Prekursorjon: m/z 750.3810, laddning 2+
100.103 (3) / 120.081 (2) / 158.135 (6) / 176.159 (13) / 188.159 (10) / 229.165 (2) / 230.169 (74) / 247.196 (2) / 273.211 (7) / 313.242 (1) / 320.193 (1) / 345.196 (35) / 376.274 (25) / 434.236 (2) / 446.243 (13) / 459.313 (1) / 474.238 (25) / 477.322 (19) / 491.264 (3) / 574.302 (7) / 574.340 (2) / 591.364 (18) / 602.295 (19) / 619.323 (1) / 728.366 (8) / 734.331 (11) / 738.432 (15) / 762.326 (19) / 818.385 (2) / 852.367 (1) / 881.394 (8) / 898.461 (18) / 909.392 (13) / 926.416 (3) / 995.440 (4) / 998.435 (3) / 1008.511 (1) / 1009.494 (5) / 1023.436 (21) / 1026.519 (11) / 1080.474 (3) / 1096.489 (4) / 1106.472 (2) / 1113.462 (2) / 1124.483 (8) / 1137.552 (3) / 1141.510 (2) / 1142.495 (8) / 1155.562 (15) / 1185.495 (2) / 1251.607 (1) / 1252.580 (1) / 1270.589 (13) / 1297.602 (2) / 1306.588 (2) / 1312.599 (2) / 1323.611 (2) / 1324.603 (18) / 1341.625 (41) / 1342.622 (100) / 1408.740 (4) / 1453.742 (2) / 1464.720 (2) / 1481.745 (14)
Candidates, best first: {"(tmt)-DEQC(cam)FNTK(tmt)": 0.99}
Modifications: a TMT 6/10/11-plex tag on the N-terminus, carbamidomethylation on C4 and a TMT 6/10/11-plex tag on K8; Calculated mass: 1498.7492 Da; Share of listed intensity explained: 58%; Cleavages seen: 7 of 7; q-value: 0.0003; From protein: EGF-like domain-containing protein (NEMVEDRAFT_v1g216821, A7SSL3); Residues: 595-602; Organism: Nematostella vectensis; Residues whose order the peaks leave open: none
Fragment annotation:
immonium F: 120.081
intact tag: 230.169
b1: 345.196
y1: 376.274
a2: 446.243
y2-H2O: 459.313
b2: 474.238
y2: 477.322
a3: 574.302
y3-NH3: 574.340
y3: 591.364
b3: 602.295
a4: 734.331
y4: 738.432
b4: 762.326
a5: 881.394
y5: 898.461
b5: 909.392
a6: 995.440
y6-H2O: 1008.511
y6-NH3: 1009.494
b6: 1023.436
y6: 1026.519
a7: 1096.489
b7-H2O: 1106.472
b7: 1124.483
y7-H2O: 1137.552
y7: 1155.562

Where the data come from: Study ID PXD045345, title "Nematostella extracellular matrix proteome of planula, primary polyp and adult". Derived from Nematostella vectensis. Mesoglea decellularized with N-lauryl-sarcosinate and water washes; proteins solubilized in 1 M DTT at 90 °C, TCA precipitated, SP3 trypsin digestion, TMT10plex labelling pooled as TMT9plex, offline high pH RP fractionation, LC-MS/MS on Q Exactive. Experimental condition: material: decellularized mesoglea (extracellular matrix). Proteolysis was carried out with trypsin. Data acquired on Q Exactive.